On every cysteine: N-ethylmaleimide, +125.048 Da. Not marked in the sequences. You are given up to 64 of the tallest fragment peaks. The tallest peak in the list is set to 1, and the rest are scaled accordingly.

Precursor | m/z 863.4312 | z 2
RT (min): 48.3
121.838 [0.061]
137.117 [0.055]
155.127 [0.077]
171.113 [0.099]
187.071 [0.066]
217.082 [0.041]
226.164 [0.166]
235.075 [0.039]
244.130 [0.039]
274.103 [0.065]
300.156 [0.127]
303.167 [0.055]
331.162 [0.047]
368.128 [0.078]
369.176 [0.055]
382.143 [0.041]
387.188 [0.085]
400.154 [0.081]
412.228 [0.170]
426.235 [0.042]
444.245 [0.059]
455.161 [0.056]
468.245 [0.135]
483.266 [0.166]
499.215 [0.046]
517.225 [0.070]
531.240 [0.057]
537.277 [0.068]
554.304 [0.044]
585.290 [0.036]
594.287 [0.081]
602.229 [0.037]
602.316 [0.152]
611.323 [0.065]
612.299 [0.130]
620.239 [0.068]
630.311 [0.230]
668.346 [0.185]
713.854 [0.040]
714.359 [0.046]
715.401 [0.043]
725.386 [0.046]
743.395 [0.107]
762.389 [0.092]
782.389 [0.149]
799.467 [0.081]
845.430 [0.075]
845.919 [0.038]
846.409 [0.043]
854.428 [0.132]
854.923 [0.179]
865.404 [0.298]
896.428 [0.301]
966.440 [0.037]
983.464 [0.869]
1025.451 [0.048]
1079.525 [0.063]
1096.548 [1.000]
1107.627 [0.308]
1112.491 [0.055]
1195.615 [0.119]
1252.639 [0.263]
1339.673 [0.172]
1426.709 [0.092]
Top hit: LGESSGVLSNNGGAAGEAK[+8.0142]
Est. probability: 0.99
Mods: a heavy SILAC label on K19; Chemical formula: C63[13C]6H116N20[15N]2O29; Error: +3.4 ppm; Backbone bonds with an ion: 16 of 18; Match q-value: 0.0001; Source protein: Cwc25 (Cwc25, Q9VQF5); Position in protein: 56-74; Stretches of unproven order: L1-G2, G16-E17
Annotated peaks:
mz,ion
155.127,y1
226.164,y2
412.228,y4
483.266,y5
554.304,y6
611.323,y7
668.346,y8
782.389,y9
896.428,y10
983.464,y11
1096.548,y12
1195.615,y13
1252.639,y14
1339.673,y15
1426.709,y16
713.854,y16^2+
171.113,b2
300.156,b3
387.188,b4
531.240,b6
630.311,b7
743.395,b8
137.117,y1-H2O
537.277,y6-NH3
966.440,y11-NH3
1079.525,y12-NH3
369.176,b4-H2O
612.299,b7-H2O
725.386,b8-H2O
602.316,a7
715.401,a8
854.428,precursor-H2O^2+
854.923,precursor-NH3^2+
187.071,internal GE
217.082,internal ES
244.130,internal SGV
274.103,internal GES
331.162,internal SSGV
714.359,y16^2+ M+1

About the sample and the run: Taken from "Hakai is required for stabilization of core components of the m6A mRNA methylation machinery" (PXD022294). The material is from Drosophila melanogaster. Experimental condition: strain: S2R+; material: cells; silac mix: Hakai knockdown (heavy) vs lacZ control knockdown (light), forward. The proteins had been digested by trypsin. Instrument: Q Exactive Plus; fragmentation: HCD.